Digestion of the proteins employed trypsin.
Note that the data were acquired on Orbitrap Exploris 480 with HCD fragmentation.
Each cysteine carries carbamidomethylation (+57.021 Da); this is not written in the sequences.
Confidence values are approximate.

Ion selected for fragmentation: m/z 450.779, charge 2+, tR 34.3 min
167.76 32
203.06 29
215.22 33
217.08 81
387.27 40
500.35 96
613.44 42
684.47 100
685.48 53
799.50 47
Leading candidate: TDALLVIR
Certainty: firm
Formula: C40H73N11O12
Monoisotopic mass: 899.5440 Da
Matched intensity: 74%
Bond coverage: 5 of 7
Precursor neutral mass: 899.543 Da
Residues the ladder does not order: V6-R8
Ion assignments:
167.76 32 ?
203.06 29 ?
215.22 33 ?
217.08 81 b2
387.27 40 y3
500.35 96 y4
613.44 42 y5
684.47 100 y6
685.48 53 ?
799.50 47 y7